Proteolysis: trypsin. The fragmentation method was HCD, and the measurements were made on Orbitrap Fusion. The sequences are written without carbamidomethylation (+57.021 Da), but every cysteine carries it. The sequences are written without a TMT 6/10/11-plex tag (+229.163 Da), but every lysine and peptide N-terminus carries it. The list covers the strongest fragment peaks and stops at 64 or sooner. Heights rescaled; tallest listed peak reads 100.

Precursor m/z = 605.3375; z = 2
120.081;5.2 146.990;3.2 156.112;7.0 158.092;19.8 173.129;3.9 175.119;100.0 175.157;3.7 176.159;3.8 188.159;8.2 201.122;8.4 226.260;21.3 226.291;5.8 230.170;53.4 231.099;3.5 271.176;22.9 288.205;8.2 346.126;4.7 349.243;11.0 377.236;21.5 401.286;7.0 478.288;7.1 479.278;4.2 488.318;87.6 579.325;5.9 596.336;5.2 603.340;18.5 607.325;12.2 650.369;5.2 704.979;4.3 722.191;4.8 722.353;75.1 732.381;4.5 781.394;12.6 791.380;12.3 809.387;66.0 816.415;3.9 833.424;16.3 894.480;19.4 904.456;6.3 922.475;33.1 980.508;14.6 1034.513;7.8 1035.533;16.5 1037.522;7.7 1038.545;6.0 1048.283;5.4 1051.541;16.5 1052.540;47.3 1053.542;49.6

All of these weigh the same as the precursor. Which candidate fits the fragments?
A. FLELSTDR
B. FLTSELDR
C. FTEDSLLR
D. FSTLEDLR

Answer: C
Matched fragment ions of the b and y series: 3 for A, 3 for B, 13 for C and 5 for D.

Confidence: 99%
Identified fragments:
175.119: y1
488.318: y4
722.353: b4
809.387: b5
230.170: whole tag
922.475: b6
271.176: y2-NH3
377.236: b1
158.092: y1-NH3
603.340: y5
833.424: y7
781.394: a5
791.380: b5-H2O
607.325: b3
349.243: a1
201.122: internal-SL
288.205: y2
478.288: b2
401.286: y3
904.456: b6-H2O
579.325: a3
596.336: prec-H2O++
120.081: imm F
346.126: internal-TED
732.381: y6
816.415: y7-NH3
173.129: internal-SL-CO
231.099: internal-TE